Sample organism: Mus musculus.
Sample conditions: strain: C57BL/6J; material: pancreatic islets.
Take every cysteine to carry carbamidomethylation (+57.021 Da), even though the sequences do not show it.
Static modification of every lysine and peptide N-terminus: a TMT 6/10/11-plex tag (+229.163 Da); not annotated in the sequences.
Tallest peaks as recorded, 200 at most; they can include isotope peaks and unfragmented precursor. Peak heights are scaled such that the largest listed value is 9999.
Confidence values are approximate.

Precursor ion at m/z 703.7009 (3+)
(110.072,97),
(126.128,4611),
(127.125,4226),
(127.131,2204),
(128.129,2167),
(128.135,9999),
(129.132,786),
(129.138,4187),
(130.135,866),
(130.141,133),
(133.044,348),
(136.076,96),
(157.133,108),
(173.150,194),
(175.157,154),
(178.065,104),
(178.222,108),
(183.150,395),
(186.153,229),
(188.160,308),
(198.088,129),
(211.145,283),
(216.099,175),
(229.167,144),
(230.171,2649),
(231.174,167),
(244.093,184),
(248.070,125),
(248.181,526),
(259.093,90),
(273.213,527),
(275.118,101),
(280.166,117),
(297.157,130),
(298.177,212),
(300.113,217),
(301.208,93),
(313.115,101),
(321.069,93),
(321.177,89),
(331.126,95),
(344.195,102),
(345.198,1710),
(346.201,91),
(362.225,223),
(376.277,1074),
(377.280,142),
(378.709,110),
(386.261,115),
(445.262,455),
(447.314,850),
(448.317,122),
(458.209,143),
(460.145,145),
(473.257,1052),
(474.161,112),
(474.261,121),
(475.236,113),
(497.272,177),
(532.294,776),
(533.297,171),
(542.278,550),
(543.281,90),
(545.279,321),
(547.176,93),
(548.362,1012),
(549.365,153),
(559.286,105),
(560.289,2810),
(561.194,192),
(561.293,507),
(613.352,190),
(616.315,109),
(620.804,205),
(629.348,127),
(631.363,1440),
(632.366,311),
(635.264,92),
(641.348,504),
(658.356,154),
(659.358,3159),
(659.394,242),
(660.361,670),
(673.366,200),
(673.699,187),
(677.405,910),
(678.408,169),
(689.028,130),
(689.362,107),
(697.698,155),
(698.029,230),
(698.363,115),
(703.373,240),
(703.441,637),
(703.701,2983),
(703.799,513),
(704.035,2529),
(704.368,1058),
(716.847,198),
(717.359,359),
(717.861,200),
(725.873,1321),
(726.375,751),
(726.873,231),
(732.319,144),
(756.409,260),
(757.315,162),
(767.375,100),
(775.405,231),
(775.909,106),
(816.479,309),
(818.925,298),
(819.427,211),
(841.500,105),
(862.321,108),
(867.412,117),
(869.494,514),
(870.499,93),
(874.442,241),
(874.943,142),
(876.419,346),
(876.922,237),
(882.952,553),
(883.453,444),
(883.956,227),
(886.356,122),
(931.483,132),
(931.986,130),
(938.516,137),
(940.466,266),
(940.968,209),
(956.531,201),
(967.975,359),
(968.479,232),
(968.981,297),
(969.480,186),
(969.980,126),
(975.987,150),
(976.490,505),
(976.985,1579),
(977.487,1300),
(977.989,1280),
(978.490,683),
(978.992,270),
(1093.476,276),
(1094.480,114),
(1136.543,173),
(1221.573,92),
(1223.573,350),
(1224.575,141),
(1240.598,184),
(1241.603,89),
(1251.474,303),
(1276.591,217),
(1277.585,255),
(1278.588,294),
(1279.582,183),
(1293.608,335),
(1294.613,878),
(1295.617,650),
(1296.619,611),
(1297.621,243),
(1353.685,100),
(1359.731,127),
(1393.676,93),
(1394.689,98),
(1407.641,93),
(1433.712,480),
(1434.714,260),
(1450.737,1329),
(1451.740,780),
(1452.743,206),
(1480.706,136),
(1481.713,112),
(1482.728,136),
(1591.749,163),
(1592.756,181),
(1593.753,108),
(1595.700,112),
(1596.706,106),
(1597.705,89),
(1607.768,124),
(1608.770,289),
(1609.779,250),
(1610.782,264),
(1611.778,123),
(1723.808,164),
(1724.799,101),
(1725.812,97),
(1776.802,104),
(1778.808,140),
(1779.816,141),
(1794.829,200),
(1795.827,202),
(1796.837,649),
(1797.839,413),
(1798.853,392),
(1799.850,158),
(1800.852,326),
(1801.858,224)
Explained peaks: 376.277 y(1) +K, 447.314 y(2) +A, 548.362 y(3) +T, 677.405 y(4) +E, 497.272 y(6)^2+ +CR, 1240.598 y(8) +SC, 620.804 y(8)^2+, 1353.685 y(9) +L, 1450.737 y(10) +P, 725.873 y(10)^2+, 775.405 y(11)^2+ +V, 818.925 y(12)^2+ +S, 882.952 y(13)^2+ +Q, 345.198 b(1) +N(deam), 473.257 b(2) +Q, 560.289 b(3) +S, 659.358 b(4) +V, 756.409 b(5) +P, 869.494 b(6) +L, 956.531 b(7) +S, 1276.591 b(9) +CC, 716.847 b(10)^2+ +R, 867.412 b(13)^2+ +ETA, 659.394 y(4)-18, 816.479 y(5)-17, 1136.543 y(7)-17, 1223.573 y(8)-17, 1433.712 y(10)-17, 717.359 y(10)-17^2+, 874.442 y(13)-17^2+, 542.278 b(3)-18, 641.348 b(4)-18, 938.516 b(7)-18, 445.262 a(2), 532.294 a(3), 631.363 a(4), 841.500 a(6), 697.698 parent-18^3+, 698.029 parent-17^3+, 703.701 parent^3+, 183.150 int. PL-28, 198.088 int. QS-18, 211.145 int. PL, 216.099 int. QS, 248.070 int. SC, 280.166 int. PLS-18, 298.177 int. PLS, 321.069 int. CC, 458.209 int. PLSC, 133.044 immonium C(cam), 230.171 whole tag, 126.128 reporter, 127.125 reporter, 127.131 reporter, 128.129 reporter, 128.135 reporter, 129.132 reporter, 129.138 reporter, 130.135 reporter, 130.141 reporter, 231.174 whole tag isotope, 346.201 b(1) isotope, 377.280 y(1) isotope, 448.317 y(2) isotope, 474.261 b(2) isotope, 533.297 a(3) isotope, 543.281 b(3)-18 isotope, 549.365 y(3) isotope, 561.293 b(3) isotope, 632.366 a(4) isotope, 660.361 b(4) isotope, 678.408 y(4) isotope, 698.363 parent-17^3+ isotope, 704.035 parent^3+ isotope, 704.368 parent^3+ 2nd isotope, 717.861 y(10)-17^2+ isotope, 726.375 y(10)^2+ isotope, 726.873 y(10)^2+ 2nd isotope, 775.909 y(11)^2+ isotope, 819.427 y(12)^2+ isotope, 870.499 b(6) isotope, 874.943 y(13)-17^2+ isotope, 883.453 y(13)^2+ isotope, 883.956 y(13)^2+ 2nd isotope, 1224.575 y(8)-17 isotope, 1241.603 y(8) isotope, 1277.585 b(9) isotope, 1278.588 b(9) 2nd isotope, 1279.582 b(9) 3rd isotope, 1434.714 y(10)-17 isotope, 1451.740 y(10) isotope, 1452.743 y(10) 2nd isotope
Assignment: N(deam)QSVPLSCCRETAK
Confidence in the match: 0.99
Formula: C81[13C]8H151N23[15N]2O29S2 | Bonds covered: 13 of 13 | From protein: Tetraspanin-3 (Tspan3, Q9QY33) | Precursor neutral mass: 2108.081 Da | Residues whose order the peaks leave open: none